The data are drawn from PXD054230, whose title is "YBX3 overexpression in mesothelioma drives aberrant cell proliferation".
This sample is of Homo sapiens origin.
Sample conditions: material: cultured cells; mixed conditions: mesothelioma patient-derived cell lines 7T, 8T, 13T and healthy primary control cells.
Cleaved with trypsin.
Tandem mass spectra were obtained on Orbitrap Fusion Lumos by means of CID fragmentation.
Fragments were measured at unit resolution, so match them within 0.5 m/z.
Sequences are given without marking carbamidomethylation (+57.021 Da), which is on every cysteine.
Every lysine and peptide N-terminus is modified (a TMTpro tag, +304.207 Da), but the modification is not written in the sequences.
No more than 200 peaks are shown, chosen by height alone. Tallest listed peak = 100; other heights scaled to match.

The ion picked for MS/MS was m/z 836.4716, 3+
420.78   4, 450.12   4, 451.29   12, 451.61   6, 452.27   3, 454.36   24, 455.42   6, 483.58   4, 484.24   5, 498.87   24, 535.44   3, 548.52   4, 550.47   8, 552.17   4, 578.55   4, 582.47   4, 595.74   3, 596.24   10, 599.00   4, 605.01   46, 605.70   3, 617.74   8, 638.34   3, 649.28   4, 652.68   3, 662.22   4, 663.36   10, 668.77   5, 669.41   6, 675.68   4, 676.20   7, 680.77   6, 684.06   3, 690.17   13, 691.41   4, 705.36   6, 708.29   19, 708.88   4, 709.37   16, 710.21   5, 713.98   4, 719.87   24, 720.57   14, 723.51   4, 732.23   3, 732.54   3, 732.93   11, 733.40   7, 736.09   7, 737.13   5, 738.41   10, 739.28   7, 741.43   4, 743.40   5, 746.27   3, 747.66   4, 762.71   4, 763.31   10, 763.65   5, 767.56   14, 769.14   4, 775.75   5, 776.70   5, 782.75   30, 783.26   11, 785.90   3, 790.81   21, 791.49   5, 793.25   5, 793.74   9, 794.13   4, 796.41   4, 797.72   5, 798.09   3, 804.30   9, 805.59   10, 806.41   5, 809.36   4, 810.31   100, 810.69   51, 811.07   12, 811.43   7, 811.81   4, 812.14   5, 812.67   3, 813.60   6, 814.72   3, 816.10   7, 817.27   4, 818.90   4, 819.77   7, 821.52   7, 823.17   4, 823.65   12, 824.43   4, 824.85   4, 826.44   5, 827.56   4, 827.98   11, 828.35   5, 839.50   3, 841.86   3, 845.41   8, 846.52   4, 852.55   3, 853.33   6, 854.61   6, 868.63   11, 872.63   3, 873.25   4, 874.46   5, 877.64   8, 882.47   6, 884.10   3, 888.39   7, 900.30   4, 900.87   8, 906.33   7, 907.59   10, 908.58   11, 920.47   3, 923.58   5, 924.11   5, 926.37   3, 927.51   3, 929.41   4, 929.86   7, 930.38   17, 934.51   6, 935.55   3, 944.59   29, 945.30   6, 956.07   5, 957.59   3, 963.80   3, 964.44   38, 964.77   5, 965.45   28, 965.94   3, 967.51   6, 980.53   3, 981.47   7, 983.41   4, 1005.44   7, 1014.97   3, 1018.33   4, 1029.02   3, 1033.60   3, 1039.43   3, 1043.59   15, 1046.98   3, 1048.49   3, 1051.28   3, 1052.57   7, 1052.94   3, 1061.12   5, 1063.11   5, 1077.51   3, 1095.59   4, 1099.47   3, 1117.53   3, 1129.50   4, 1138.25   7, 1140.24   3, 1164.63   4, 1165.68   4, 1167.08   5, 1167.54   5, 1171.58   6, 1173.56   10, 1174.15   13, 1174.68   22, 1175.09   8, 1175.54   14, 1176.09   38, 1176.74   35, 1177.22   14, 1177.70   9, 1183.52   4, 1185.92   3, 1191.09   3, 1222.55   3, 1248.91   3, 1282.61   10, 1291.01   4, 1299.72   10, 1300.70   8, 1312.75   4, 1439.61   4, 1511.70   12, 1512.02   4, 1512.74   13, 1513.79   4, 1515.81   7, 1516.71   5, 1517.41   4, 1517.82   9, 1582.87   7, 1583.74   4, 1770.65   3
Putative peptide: KMQPDQQVVINCAIVR (99%)
Mods: only the fixed ones; Elemental formula: C96[13C]14H189N27[15N]4O30S2; Calculated monoisotopic mass: 2506.4009 Da; Matched intensity: 14%; Bonds covered: 8 of 15; Protein: Vasodilator-stimulated phosphoprotein (VASP, P50552); Location: 53-68; Species: Homo sapiens; Residues whose order the peaks leave open: K1-M2, I10-R16
Labelled peaks: 845.41 (y7), 944.59 (y8), 1043.59 (y9), 1171.58 (y10), 1299.72 (y11), 708.29 (y12^2), 1511.70 (y13), 868.63 (b2), 498.87 (b3^2), 605.01 (b5^2), 732.93 (b7^2), 782.75 (b8^2), 846.52 (y7 M+1), 1300.70 (y11 M+1)